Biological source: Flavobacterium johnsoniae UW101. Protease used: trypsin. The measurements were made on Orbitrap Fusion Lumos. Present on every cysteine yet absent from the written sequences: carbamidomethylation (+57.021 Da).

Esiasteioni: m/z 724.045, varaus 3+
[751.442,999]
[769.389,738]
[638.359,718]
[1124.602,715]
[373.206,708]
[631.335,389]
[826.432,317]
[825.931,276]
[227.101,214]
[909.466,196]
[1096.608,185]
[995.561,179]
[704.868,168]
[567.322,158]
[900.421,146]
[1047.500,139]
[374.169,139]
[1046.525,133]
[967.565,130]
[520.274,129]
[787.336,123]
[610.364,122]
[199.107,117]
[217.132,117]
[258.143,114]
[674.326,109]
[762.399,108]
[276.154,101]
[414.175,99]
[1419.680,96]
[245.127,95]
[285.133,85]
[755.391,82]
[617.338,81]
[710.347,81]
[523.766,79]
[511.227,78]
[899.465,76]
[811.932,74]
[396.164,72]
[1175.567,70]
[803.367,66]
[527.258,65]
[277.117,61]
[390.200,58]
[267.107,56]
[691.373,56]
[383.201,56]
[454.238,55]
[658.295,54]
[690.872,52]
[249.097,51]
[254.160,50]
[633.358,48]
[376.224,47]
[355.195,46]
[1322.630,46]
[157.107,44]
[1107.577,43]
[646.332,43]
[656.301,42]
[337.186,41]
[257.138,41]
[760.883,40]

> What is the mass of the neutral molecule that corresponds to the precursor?
Computed: 2169.113 Da. Method: (m/z − 1.00728) × 3.

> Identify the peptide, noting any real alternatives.
RPEALALPFEHFELFPEK (99%)

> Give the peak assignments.
b7: 751.442
b13++: 769.389
b6: 638.359
b10: 1124.602
y3: 373.206
b11++: 631.335
b14++ 13C: 826.432
b14++: 825.931
PE internal: 227.101
y7: 909.466
a10: 1096.608
b9: 995.561
b12++: 704.868
b5: 567.322
PFE internal: 374.169
y8: 1046.525
a9: 967.565
y4: 520.274
PFEHFE internal: 787.336
a6: 610.364
PE-CO internal: 199.107
PF-CO internal: 217.132
y2-H2O: 258.143
y6: 762.399
y2: 276.154
FEH internal: 414.175
y11: 1419.680
PF internal: 245.127
HF internal: 285.133
y11++: 710.347
y8++: 523.766
PFEH internal: 511.227
b15++: 899.465
FEH-H2O internal: 396.164
y9: 1175.567
HFEL internal: 527.258
FE internal: 277.117
FEL internal: 390.200
EH internal: 267.107
b3: 383.201
b4: 454.238
PFEHF internal: 658.295
EH-H2O internal: 249.097
b2: 254.160
y5: 633.358
b7++: 376.224
y3-H2O: 355.195
y10: 1322.630
b10-NH3: 1107.577
HF-CO internal: 257.138
b13-NH3++: 760.883

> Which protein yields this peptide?
Acyl-ACP thioesterase (Fjoh_3454, A5FE97), residues 124 to 141.

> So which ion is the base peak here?
m/z 751.442 represents b7, namely the first 7 residues (RPEALAL), charge 1+.

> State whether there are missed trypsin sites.
Missed sites: 0.